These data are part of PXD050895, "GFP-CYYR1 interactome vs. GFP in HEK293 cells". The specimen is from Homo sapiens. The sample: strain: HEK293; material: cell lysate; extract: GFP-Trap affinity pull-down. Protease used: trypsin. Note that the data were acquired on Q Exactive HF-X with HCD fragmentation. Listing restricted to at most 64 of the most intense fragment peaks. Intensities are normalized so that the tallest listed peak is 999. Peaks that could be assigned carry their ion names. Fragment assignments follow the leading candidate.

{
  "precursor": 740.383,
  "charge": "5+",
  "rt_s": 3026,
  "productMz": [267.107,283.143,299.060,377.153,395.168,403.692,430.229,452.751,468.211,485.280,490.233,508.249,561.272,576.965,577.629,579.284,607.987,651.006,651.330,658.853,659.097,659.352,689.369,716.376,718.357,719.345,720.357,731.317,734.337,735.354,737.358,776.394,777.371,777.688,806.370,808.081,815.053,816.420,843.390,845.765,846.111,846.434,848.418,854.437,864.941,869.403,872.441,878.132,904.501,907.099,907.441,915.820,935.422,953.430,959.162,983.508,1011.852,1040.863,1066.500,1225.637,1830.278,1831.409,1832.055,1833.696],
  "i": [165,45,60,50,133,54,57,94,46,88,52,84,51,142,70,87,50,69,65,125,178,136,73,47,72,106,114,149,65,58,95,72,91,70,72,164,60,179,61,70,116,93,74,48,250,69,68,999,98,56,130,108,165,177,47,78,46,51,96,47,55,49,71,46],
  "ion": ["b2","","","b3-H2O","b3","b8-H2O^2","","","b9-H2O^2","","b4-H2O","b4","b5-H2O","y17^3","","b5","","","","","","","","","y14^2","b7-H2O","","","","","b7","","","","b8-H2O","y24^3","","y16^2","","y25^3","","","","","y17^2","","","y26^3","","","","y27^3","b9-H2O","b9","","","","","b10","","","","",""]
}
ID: EHQLASASELPLGSRPAPQPPVPRPEHCEGAAAGLK
Confidence: probable, 90%
Modified residues: none
Monoisotopic mass: 3696.8795 Da
Cleavages seen: 12 of 35
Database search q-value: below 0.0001
Order not fixed by the main ion series: E1-H2, S6-A7, S8-E9, G13-Q19, P21-V22, P23-K36